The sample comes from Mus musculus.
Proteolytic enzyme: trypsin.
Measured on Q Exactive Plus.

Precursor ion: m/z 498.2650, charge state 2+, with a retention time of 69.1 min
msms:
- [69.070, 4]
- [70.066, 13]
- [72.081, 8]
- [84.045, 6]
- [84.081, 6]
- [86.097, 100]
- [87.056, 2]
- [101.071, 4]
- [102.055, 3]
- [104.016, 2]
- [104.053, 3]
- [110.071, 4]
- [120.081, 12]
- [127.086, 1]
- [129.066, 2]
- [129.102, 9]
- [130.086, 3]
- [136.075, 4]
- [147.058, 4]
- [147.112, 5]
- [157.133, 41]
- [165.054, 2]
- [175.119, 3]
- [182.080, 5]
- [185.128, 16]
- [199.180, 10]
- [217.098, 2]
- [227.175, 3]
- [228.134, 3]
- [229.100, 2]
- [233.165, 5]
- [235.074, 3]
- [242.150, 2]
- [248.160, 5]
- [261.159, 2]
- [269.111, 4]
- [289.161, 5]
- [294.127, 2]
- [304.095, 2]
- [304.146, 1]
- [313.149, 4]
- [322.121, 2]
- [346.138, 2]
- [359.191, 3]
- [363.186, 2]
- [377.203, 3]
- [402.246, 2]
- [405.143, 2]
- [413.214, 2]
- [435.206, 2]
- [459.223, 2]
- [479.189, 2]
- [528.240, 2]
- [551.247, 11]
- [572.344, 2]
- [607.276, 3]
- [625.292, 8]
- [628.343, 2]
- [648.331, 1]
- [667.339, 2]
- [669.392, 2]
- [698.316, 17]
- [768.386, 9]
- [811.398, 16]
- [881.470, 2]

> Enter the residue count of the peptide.
8 amino acid residues.

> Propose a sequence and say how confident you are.
AIIFC(+71.04)ETK
Certainty: 0.90

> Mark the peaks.
86.10	imm L/I
157.13	a2
698.32	y5
811.40	y6
185.13	b2
120.08	imm F
551.25	y4
199.18	int. II-CO
129.10	y1-H2O
84.05	imm E-H2O
84.08	imm K-NH3
147.11	y1
248.16	y2
233.17	int. IF-CO
359.19	y3-H2O
102.06	imm E
130.09	y1-NH3
377.20	y3
227.18	int. II
304.10	int. C(+71.04)E
261.16	int. IF
435.21	int. IFC(+71.04)
322.12	int. FC(+71.04)
294.13	int. FC(+71.04)-CO
405.14	int. C(+71.04)ET

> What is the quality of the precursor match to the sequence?
The calculated m/z is 498.2652, so the error is -0.3 ppm.

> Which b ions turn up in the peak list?
b2.

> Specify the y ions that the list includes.
y1, y2, y3, y4, y5 and y6.